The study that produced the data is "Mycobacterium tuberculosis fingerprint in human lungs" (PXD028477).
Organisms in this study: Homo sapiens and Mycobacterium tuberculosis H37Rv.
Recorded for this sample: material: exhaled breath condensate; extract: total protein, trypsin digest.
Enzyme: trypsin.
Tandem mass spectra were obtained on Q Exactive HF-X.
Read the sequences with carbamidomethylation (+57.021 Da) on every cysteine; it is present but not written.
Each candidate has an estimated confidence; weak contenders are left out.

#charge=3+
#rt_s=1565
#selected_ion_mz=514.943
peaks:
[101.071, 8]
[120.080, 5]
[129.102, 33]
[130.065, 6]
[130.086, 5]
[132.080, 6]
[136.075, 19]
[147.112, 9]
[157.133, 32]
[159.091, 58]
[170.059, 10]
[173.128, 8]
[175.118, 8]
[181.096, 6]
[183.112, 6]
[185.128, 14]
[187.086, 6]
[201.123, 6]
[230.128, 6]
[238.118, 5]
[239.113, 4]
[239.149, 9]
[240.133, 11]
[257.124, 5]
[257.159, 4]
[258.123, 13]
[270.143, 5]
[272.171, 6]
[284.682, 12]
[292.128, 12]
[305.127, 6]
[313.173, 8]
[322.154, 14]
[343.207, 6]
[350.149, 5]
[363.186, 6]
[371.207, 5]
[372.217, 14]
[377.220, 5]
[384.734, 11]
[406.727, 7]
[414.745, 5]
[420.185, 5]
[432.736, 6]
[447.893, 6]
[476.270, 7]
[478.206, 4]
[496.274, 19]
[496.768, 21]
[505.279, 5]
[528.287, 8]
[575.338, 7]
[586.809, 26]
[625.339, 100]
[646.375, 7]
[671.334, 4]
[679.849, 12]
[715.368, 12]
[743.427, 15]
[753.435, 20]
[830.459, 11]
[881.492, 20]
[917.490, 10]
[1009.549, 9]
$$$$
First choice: LAWYQQKPGQAPR (prob. 99%)
Calculated monoisotopic mass: 1541.8103 Da
Bonds covered: 11 of 12
Precursor neutral mass: 1541.807 Da
Assigned peaks: 625.339 [y6], 159.091 [W immonium], 157.133 [a2], 586.809 [y10(2+)], 496.768 [y9-NH3(2+)], 881.492 [y8], 753.435 [y7], 136.075 [Y immonium], 185.128 [b2], 322.154 [WY-CO internal], 258.123 [AW internal], 292.128 [YQ internal], 679.849 [y11(2+)], 715.368 [y12(2+)], 1009.549 [y9], 101.071 [Q immonium], 175.118 [y1], 528.287 [y5], 313.173 [y6(2+)], 272.171 [y2], 432.736 [y8-NH3(2+)], 230.128 [AW-CO internal], 343.207 [y3], 371.207 [b3], 257.124 [QQ internal], 350.149 [WY internal], 377.220 [y7(2+)], 505.279 [y9(2+)], 420.185 [YQQ internal], 671.334 [y11-NH3(2+)], 257.159 [QK internal], 478.206 [WYQ internal]